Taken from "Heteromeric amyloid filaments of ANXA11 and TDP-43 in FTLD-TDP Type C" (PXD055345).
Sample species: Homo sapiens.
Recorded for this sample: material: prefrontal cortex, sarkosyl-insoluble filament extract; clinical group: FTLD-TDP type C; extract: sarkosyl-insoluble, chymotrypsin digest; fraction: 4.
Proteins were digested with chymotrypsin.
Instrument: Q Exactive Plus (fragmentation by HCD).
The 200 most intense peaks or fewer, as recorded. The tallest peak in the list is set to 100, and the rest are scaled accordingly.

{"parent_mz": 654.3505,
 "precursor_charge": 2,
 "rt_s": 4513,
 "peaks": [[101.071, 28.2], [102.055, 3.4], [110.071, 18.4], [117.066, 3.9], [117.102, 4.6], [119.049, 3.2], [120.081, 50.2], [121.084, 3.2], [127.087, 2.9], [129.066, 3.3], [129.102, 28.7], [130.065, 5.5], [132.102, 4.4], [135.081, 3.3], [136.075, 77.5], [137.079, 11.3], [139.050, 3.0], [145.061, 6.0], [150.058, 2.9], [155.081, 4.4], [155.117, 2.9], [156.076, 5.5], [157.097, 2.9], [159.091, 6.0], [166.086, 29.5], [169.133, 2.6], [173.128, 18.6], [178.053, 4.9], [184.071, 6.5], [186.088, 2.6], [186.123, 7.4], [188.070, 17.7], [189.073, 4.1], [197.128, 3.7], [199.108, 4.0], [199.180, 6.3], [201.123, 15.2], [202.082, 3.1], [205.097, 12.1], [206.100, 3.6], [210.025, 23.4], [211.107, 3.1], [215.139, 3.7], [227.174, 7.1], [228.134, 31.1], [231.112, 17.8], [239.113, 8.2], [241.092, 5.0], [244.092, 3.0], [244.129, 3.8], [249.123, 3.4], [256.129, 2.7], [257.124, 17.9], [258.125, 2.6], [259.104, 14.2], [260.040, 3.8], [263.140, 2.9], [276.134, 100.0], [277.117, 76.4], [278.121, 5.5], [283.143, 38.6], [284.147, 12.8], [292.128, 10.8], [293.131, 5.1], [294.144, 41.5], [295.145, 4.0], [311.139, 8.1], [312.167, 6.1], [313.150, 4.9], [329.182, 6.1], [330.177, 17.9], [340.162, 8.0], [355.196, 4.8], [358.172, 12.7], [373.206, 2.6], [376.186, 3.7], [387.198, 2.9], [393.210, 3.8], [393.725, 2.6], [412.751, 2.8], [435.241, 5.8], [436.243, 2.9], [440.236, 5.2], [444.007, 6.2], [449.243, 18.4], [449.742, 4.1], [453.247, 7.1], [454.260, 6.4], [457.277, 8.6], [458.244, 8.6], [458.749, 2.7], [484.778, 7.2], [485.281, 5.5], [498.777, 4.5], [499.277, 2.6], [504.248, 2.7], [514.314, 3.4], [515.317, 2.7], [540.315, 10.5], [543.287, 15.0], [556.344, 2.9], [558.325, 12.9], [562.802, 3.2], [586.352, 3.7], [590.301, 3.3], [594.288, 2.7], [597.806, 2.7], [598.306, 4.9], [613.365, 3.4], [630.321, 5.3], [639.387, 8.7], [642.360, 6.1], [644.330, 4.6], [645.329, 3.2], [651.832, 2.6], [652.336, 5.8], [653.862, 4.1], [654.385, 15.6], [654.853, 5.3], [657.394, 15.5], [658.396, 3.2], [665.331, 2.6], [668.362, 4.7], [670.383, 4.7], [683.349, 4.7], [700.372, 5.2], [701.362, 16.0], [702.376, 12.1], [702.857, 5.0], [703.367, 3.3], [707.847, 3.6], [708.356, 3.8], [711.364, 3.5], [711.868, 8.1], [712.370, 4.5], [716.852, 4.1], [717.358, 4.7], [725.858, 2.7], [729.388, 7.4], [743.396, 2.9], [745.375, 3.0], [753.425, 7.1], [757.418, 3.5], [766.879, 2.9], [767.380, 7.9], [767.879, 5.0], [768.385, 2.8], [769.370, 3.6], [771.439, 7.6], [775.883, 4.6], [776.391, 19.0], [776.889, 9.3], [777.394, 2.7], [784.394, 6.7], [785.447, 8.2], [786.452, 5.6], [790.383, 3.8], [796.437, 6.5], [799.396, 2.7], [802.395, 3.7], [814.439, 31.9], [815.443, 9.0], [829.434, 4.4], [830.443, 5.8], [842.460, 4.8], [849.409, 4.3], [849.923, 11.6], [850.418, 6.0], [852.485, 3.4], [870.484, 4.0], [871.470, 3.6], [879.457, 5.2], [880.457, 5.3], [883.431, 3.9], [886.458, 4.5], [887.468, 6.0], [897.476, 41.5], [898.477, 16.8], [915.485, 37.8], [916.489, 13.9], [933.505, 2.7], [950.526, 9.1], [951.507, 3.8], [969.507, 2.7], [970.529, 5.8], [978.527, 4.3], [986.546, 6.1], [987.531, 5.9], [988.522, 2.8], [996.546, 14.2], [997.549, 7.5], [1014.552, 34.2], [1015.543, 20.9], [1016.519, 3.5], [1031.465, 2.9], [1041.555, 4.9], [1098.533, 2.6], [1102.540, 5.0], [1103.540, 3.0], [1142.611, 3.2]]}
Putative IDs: {"GSGGVGKSALTVQF": "firm"}
Precursor error: -1.3 ppm; Observed mass: 1306.686 Da
Fragment ions:
- y1, 166.086
- y2, 294.144
- y3, 393.210
- y9, 950.526
- b2, 145.061
- b3, 202.082
- b4, 259.104
- b5, 358.172
- b7, 543.287
- b8, 630.321
- b9, 701.362
- b10, 814.439
- b11, 915.485
- b11 2+, 458.244
- b12, 1014.552
- b13, 1142.611
- y2-H2O, 276.134
- y2-NH3, 277.117
- y3-NH3, 376.186
- y9-NH3, 933.505
- b3-H2O, 184.071
- b4-H2O, 241.092
- b5-H2O, 340.162
- b7-H2O 2+, 263.140
- b9-H2O, 683.349
- b10-H2O, 796.437
- b11-H2O, 897.476
- b11-H2O 2+, 449.243
- b12-H2O, 996.546
- b12-H2O 2+, 498.777
- b13-H2O 2+, 562.802
- a2, 117.066
- a5, 330.177
- int. TVQ, 329.182
- int. SALT, 373.206
- Imm-Q, 101.071
- Imm-F, 120.081
- Imm-F 13C, 121.084
- y2-NH3 13C, 278.121
- y2 13C, 295.145
- b11-H2O 2+ 13C, 449.742
- b11 2+ 13C, 458.749
- b12-H2O 2+ 13C, 499.277
- b10 13C, 815.443
- b11-H2O 13C, 898.477
- b11 13C, 916.489
- b12-H2O 13C, 997.549